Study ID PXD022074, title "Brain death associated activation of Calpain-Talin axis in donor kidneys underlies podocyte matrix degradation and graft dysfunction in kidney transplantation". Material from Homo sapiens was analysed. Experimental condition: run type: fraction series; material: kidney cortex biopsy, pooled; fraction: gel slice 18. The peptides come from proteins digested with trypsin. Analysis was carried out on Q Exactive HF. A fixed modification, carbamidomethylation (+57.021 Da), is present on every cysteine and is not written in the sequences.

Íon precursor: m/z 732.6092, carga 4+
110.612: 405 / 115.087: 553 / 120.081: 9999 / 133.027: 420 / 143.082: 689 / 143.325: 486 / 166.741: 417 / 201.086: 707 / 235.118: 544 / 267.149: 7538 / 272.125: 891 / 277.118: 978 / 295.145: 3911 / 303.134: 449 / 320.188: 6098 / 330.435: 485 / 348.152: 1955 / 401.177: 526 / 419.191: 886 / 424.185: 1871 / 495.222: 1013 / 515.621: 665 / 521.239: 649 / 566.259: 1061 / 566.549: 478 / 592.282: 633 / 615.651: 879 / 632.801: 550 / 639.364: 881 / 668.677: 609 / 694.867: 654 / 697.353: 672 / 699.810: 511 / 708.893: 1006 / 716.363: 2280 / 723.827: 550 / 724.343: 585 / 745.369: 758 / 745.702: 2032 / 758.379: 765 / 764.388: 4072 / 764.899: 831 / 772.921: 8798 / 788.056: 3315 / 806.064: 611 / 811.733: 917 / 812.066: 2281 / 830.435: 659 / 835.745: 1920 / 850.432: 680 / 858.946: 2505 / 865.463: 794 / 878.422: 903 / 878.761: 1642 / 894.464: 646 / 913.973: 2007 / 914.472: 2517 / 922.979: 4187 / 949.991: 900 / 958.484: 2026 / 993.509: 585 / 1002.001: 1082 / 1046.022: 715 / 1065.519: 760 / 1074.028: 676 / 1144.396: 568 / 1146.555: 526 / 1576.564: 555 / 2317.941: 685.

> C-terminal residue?
Arginine (R).

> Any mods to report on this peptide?
None.

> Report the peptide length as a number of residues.
A total of 31 residues.

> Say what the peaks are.
int. AA-CO 115.087; imm F 120.081; int. AA 143.082; int. EA 201.086; a2 267.149; int. EAA 272.125; int. FE 277.118; b2 295.145; y6(2+) 320.188; int. FEA 348.152; int. FEAA 419.191; b3 424.185; b4 495.222; y15(3+) 515.621; b5 566.259; y19(3+) 615.651; y6 639.364; y22(3+) 697.353; y13(2+) 708.893; y23(3+) 716.363; y24(3+) 745.369; y15(2+) 772.921; y26(3+) 788.056; y27(3+) 811.733; y27(3+)+i 812.066; y16(2+) 830.435; y17-NH3(2+) 850.432; y17(2+) 858.946; y8 865.463; y29(3+) 878.422; y29(3+)+i 878.761; y18(2+) 894.464; y19-H2O(2+) 913.973; y19-NH3(2+) 914.472; y19(2+) 922.979; y20-NH3(2+) 949.991; y20(2+) 958.484; y21(2+) 1002.001; y23-NH3(2+) 1065.519; y23(2+) 1074.028

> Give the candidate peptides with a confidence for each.
FFEAAAGSGSSAGAGDGAGPQRLPEPGGRPR
Estimated confidence: very high, 99%
Lower-ranked matches: none found